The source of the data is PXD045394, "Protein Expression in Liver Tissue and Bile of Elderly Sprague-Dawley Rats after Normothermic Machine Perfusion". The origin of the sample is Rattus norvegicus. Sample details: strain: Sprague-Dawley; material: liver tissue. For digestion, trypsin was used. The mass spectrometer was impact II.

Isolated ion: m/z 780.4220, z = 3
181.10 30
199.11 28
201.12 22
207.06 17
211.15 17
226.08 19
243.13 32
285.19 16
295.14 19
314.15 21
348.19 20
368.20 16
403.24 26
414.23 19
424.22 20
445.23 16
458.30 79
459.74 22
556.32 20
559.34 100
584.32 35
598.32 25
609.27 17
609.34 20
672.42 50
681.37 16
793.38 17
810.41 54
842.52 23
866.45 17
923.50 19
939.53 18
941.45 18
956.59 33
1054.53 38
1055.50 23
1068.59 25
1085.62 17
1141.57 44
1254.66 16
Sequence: SIFVHPEPFSIENGLLTPTLK 99%
Precursor error: -5.6 ppm
Intensity explained: 64%
Bonds covered: 13 of 20
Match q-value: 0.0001
Protein's organism: Rattus norvegicus
Neutral mass: 2338.244 Da
Residues the ladder does not order: S1-I2, V4-H5, P8-F9, G14-L15, P18-K21
Fragment matches:
TP-H2O internal 181.10
TP internal 199.11
b2 201.12
IE internal 243.13
b3 348.19
b8-H2O 2+ 445.23
y4 458.30
a5 556.32
y5 559.34
b5 584.32
y6 672.42
b6 681.37
b7 810.41
y8 842.52
y9 956.59
b9 1054.53
y10-NH3 1068.59
y10 1085.62
b10 1141.57
b11 1254.66